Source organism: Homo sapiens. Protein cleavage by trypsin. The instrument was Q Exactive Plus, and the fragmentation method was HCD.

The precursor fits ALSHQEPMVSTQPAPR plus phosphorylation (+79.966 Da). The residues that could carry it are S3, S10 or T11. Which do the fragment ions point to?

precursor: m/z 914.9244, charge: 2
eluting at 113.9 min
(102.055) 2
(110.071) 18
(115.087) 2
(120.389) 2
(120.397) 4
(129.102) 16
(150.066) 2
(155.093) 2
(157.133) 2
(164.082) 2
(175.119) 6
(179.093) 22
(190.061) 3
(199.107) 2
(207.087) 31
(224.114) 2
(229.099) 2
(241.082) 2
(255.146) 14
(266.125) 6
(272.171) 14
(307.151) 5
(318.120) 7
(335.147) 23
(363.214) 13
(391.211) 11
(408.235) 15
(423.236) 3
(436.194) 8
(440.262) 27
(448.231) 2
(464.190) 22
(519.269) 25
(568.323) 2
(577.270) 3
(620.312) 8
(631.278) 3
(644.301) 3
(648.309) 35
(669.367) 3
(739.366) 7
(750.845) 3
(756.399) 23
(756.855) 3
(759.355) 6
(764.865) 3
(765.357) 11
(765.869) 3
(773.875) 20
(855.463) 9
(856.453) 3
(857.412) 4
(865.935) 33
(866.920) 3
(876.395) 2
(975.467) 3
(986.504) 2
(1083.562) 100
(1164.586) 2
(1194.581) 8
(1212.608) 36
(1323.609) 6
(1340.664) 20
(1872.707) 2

Site: S3. Peptide: ALS(ph)HQEPMVSTQPAPR. Placement on S3 fits y7 at 756.399, y10 at 1083.562 and y11 at 1212.608; placement on S10 does not. There is a fit between y7 at 756.399, y10 at 1083.562 and y11 at 1212.608 and S3, and none between y7 at 756.399, y10 at 1083.562 and y11 at 1212.608 and T11.

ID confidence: 0.99
Peaks accounted for: 102.055 = E immonium | 110.071 = H immonium | 157.133 = a2 | 175.119 = y1 | 229.099 = int PM | 255.146 = y2-NH3 | 266.125 = int HQ | 272.171 = y2 | 391.211 = b4-H3PO4 | 423.236 = y4-NH3 | 440.262 = y4 | 519.269 = b5-H3PO4 | 568.323 = y5 | 648.309 = b6-H3PO4 | 669.367 = y6 | 739.366 = y13++ | 756.399 = y7 | 773.875 = y14-H3PO4++ | 855.463 = y8 | 865.935 = precursor-H3PO4++ | 876.395 = b8-H3PO4 | 975.467 = b9-H3PO4 | 986.504 = y9 | 1083.562 = y10 | 1194.581 = y11-H2O | 1212.608 = y11 | 1340.664 = y12